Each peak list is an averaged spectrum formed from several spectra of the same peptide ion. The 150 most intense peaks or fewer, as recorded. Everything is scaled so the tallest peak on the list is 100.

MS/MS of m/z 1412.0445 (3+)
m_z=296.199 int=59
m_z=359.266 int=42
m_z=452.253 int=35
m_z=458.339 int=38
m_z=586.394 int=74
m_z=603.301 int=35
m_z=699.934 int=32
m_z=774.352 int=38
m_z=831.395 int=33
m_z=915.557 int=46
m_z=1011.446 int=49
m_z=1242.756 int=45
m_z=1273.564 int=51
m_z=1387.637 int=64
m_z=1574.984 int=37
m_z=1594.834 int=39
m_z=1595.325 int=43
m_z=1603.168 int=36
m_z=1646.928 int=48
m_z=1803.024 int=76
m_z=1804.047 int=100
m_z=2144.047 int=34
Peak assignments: b3-H2O = 296.199, y3 = 359.266, y4 = 458.339, y5 = 586.394, b6 = 603.301, b8 = 774.352, b9 = 831.395, y8 = 915.557, y11 = 1242.756, b13-NH3 = 1273.564, y29++ = 1594.834, y29++ iso1 = 1595.325, y15 = 1646.928, y17 = 1803.024, y17 iso1 = 1804.047
Call: VTLSSDGNGSQPFFDDEGNLTHIGVAGFETLLETVQVLVK
Posterior probability: 90%
Modifications: none
Explained intensity: 73%
Source protein: Isoaspartyl dipeptidase (iadA, P39377)
Organism: Escherichia coli

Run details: Taxonomy: Escherichia coli. Fragmentation by HCD.